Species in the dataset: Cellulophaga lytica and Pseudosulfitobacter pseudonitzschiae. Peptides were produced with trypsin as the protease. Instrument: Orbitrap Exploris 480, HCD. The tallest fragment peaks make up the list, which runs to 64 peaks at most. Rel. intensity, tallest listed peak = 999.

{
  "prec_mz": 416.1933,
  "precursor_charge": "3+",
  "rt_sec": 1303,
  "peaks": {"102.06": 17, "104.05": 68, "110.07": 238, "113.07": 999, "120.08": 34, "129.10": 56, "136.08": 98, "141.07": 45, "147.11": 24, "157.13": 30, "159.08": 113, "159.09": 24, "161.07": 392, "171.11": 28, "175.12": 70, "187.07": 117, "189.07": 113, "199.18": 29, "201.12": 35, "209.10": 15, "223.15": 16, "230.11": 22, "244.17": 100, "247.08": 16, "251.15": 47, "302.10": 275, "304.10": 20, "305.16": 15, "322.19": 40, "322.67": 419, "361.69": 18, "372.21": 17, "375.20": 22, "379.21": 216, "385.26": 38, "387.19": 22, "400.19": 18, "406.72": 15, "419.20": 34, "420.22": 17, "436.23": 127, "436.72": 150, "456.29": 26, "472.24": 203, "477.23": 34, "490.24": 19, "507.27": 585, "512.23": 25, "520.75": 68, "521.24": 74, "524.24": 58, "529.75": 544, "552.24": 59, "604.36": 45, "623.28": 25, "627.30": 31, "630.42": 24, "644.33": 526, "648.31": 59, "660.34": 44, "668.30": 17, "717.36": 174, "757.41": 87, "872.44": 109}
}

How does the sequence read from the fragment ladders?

The precursor appears at m/z 416.1933 with charge 3+; its neutral mass is 1245.558 Da.

y-ion series, C-terminus onward, starting at 19.018 (water plus a proton):
y1 175.12: +156.10 = R
y2 322.19: +147.07 = F
y3 436.23: +114.04 = N
y4 507.27: +71.04 = A
y5 644.33: +137.06 = H
y6 757.41: +113.08 = L/I
y7 872.44: +115.03 = D
Spacing between the final y ion and MH+: 374.13 = unidentified residues

With a proton (1.007) as the starting point, the b ladder from the N-terminus reads:
b2 189.07: +188.06 = perhaps G + M, or S + T (order unknown)
b3 304.10: +115.03 = D

b 304.10 plus y 872.44 differs from the neutral mass plus two protons by 71.03 = A

Partial sequence: <gap 188.06>DADLHANFR. Mass does not tell L from I, so L stands for either.

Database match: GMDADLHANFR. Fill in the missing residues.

The gap of 188.06 is GM, calculated 188.062.
Peptide mass: 1245.556 Da (calculated).

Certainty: confident
Matched peaks: 175.12: y1, 322.19: y2, 436.23: y3, 507.27: y4, 644.33: y5, 322.67: y5^2, 757.41: y6, 379.21: y6^2, 872.44: y7, 436.72: y7^2, 472.24: y8^2, 529.75: y9^2, 189.07: b2, 304.10: b3, 305.16: y2-17, 419.20: y3-17, 490.24: y4-17, 627.30: y5-17, 520.75: y9-18^2, 521.24: y9-17^2, 161.07: a2, 159.08: int. DA-28, 187.07: int. DA, 209.10: int. HA, 223.15: int. LH-28, 247.08: int. MD, 251.15: int. LH, 302.10: int. DAD, 104.05: imm(M), 110.07: imm(H), 120.08: imm(F)